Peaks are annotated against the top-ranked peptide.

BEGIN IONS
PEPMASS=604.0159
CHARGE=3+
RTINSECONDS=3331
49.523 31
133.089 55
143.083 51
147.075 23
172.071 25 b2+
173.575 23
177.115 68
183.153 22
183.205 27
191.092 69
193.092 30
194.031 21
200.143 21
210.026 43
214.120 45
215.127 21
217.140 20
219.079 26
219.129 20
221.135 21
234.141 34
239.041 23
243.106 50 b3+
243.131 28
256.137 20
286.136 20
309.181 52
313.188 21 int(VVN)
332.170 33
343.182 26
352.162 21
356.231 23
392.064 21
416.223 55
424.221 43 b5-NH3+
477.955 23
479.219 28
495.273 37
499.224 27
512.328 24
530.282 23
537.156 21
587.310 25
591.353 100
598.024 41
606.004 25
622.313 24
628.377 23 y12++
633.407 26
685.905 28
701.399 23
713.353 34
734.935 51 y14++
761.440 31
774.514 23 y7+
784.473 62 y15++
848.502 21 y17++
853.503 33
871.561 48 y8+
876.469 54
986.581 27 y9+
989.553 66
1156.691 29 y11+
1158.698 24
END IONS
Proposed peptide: NGAVVNVGIDPSKVVITK (99%)
Modified residues: none
Elemental formula: C80H140N22O25
Theoretical neutral mass: 1809.0360 Da
Matched intensity: 20%
Bonds covered: 9 of 17
Species: Chlamydomonas reinhardtii
Precursor neutral mass: 1809.026 Da
Stretches of unproven order: V5-N6, G8-I9, S12-K18

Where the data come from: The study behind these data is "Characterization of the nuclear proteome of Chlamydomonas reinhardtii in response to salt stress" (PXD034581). The sample material stems from Chlamydomonas reinhardtii. Protease used: trypsin. Acquisition was done on maXis.